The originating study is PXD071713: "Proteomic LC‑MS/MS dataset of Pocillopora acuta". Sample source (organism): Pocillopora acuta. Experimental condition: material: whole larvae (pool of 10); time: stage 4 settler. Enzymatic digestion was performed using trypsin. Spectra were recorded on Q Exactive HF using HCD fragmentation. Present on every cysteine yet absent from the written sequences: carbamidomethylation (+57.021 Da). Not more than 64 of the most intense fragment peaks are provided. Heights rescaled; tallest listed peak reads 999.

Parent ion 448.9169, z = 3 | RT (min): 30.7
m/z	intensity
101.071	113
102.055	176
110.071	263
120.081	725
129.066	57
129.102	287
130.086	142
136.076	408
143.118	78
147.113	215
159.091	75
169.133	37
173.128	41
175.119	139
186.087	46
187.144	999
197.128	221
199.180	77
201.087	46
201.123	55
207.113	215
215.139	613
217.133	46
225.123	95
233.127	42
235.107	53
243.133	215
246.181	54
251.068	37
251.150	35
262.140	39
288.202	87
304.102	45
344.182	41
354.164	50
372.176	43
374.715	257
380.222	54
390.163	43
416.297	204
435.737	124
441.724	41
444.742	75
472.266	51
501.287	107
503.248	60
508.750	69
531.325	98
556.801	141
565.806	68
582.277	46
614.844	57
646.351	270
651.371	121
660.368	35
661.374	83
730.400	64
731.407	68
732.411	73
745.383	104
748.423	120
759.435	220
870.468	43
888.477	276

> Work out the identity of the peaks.
ion	m/z
y1 +K	147.113
y3 +LR	416.297
y4 +D	531.325
y5 +D	646.351
y6 +I	759.435
y6^2	380.222
y7 +E	888.477
y7^2	444.742
y8^2 +I	501.287
y9^2 +E	565.806
b2 +TL	215.139
b3 +E	344.182
y1-H2O	129.102
y1-NH3	130.086
y7-H2O	870.468
y7-H2O^2	435.737
y9-H2O^2	556.801
b2-H2O	197.128
a2	187.144
int(LE-H2O)	225.123
int(LE)	243.133
int(EIE-H2O)	354.164
int(EIE)	372.176
imm E	102.055

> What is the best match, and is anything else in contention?
TLEIEIDDLRK
Confidence in the match: 99%
Close rivals: nothing close

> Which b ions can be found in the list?
b2 and b3.

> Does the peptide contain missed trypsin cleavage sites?
1 skipped, after R10.

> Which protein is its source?
Uncharacterized protein (pdam_00001019, A0A3M6T656, Pocillopora damicornis), residues 1528 to 1538 (not unique: other genes encoding it, 1).

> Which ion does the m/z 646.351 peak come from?
Ion: y5. m/z: 646.351. Corresponds to the last 5 residues (DDLRK), charge 1+.